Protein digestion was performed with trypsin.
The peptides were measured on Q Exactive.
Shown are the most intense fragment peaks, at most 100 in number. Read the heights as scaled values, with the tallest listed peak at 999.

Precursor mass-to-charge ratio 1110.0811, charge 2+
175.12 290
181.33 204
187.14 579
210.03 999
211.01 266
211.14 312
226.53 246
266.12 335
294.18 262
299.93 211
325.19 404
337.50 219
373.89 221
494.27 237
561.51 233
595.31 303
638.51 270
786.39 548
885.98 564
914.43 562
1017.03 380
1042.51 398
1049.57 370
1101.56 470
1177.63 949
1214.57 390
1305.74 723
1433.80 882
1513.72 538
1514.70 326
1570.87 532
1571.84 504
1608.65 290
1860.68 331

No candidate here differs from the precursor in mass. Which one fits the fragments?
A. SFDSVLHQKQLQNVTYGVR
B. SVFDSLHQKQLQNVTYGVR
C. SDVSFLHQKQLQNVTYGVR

It's B: SVFDSLHQKQLQNVTYGVR. Compare the matched b and y ions: 11 for A, 13 for B and 11 for C.

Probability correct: 99%
Peak assignments: y(1) (175.12), int. HQ (266.12), y(4) (494.27), y(5) (595.31), b(7) (786.39), y(15)^2+ (885.98), b(8) (914.43), y(17)^2+ (1017.03), b(9) (1042.51), y(9) (1049.57), precursor-17^2+ (1101.56), y(10) (1177.63), y(11) (1305.74), y(12) (1433.80), y(13) (1570.87)